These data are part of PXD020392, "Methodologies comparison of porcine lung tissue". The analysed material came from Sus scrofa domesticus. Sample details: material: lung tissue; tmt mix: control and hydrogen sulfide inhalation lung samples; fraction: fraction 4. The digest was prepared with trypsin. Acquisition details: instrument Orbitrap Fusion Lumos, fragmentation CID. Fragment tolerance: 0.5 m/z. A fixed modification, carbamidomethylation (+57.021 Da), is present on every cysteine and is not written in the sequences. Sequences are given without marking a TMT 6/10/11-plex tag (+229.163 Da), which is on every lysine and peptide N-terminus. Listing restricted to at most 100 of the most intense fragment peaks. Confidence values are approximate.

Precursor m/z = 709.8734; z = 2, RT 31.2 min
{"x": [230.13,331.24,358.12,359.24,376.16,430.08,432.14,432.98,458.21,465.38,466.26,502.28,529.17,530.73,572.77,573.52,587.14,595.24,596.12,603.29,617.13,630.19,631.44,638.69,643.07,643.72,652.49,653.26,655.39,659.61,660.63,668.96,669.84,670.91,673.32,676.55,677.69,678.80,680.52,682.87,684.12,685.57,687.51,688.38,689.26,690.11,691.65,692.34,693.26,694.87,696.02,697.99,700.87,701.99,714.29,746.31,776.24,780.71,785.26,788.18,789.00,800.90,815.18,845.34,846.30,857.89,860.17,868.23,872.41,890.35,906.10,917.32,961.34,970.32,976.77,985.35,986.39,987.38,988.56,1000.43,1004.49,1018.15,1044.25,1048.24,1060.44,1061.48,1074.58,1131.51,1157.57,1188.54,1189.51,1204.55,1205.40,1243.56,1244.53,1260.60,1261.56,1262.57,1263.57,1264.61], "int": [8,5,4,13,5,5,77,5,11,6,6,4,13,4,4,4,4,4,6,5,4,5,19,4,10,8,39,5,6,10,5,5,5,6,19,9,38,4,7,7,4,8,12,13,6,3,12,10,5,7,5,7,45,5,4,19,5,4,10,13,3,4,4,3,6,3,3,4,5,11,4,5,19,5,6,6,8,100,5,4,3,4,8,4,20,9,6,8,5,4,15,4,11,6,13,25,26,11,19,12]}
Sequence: EVANAASDGLSR
How sure: very strong, 99%
Could also be: none
Modifications: only the fixed ones
Chemical formula: C55[13C]4H100N17[15N]O22
Calculated monoisotopic mass: 1417.7364 Da
Matched intensity: 36%
Bonds covered: 9 of 11
Source protein: Pleckstrin homology domain containing O2 (PLEKHO2, A0A8D0WER9)
Position in protein: 166-177
Taxon: Sus scrofa
Stretches of unproven order: S7-D8, G9-L10
Peak annotations: 358.12 = y3-NH3; 359.24 = b1; 432.14 = y4; 432.98 = y4 13C; 458.21 = b2; 529.17 = b3 or y5-H2O; 700.87 = prec-H2O^2; 714.29 = b5; 776.24 = y8; 785.26 = b6; 890.35 = y9; 961.34 = y10; 970.32 = b8-NH3; 987.38 = b8; 988.56 = b8 13C; 1060.44 = y11; 1061.48 = y11 13C; 1157.57 = b10; 1244.53 = b11